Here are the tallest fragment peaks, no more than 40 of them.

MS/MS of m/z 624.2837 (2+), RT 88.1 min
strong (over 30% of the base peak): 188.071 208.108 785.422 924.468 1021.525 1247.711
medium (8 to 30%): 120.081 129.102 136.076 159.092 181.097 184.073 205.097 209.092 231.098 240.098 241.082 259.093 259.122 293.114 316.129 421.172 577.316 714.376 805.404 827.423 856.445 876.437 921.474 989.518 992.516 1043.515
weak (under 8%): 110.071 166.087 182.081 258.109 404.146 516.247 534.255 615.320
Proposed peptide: QEYLFQEQY
ID confidence: probable
Molecular formula: C58H78N12O19; Monoisotopic mass: 1246.5506 Da; Error: +1.8 ppm; Share of listed intensity explained: 14%; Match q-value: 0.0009; Source protein: Selenocysteine-specific elongation factor (EEFSEC, P57772); Protein's organism: Homo sapiens; Observed mass: 1246.553 Da; Order taken from the database: Q1-E2, F5-Q8
Fragment matches:
immonium F	120.081
immonium Y	136.076
y1	182.081
b2-H2O	240.098
b2-NH3	241.082
b2	258.109
y2-NH3	293.114
b3-NH3	404.146
b3	421.172
b4-H2O	516.247
b4	534.255

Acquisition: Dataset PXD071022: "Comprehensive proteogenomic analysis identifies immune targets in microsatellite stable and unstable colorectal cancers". The sample originates from Homo sapiens. Experimental condition: material: primary tumor tissue (sigmoid colon); clinical group: colon adenocarcinoma; extract: HLA class I peptides (W6/32 immunoprecipitation). No digest: the peptides were measured without adding a protease. Spectra from Orbitrap Ascend.